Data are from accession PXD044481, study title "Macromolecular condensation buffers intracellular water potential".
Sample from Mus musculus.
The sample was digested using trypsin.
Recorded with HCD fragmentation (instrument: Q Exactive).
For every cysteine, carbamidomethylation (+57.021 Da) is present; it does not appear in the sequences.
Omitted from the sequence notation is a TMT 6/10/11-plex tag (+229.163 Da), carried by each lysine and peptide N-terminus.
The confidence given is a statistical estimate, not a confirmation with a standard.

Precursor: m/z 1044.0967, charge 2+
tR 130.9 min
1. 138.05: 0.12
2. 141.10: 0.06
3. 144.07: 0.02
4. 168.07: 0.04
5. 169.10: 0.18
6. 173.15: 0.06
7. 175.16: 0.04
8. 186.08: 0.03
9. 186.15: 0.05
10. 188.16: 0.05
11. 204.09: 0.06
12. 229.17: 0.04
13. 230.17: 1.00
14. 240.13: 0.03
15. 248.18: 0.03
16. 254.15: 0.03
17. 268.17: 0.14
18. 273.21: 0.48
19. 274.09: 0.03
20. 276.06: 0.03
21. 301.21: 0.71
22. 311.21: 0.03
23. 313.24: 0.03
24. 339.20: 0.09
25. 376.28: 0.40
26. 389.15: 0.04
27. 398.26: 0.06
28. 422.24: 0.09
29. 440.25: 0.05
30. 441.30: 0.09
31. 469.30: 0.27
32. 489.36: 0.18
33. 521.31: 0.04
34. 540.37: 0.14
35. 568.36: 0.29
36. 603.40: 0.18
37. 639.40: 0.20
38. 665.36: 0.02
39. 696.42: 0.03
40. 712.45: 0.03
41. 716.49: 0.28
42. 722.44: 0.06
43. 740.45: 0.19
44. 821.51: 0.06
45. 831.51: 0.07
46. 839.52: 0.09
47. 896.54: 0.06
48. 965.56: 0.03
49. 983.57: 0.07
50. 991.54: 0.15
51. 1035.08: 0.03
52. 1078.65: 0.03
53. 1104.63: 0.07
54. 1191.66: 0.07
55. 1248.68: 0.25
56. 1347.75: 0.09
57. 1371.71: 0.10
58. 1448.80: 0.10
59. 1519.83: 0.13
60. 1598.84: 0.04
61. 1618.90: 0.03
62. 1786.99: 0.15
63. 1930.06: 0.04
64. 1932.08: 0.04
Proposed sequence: APAVATVGSICDLNLK
Chance of being right: 0.99
Mods: only the fixed ones
Calculated monoisotopic mass: 2086.1862 Da
Precursor mass error: -3.5 ppm
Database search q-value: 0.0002
Source protein: Filamin-B (Flnb, Q80X90)
Taxon: Mus musculus
Neutral mass: 2086.179 Da
Residues the ladder does not order: none
Annotation: 141.10 = internal-PA-CO; 169.10 = internal-PA; 230.17 = tag ion; 268.17 = internal-PAV; 273.21 = a1; 276.06 = internal-CD; 301.21 = b1; 339.20 = internal-PAVA; 376.28 = y1; 389.15 = internal-ICD; 398.26 = b2; 440.25 = internal-PAVAT; 441.30 = a3; 469.30 = b3; 489.36 = y2; 540.37 = a4; 568.36 = b4; 603.40 = y3; 639.40 = b5; 712.45 = a6; 716.49 = y4; 722.44 = b6-H2O; 740.45 = b6; 821.51 = b7-H2O; 831.51 = y5; 839.52 = b7; 896.54 = b8; 965.56 = b9-H2O; 983.57 = b9; 991.54 = y6; 1078.65 = b10-H2O; 1104.63 = y7; 1191.66 = y8; 1248.68 = y9; 1347.75 = y10; 1371.71 = b12; 1448.80 = y11; 1519.83 = y12; 1598.84 = b14; 1618.90 = y13; 1786.99 = y15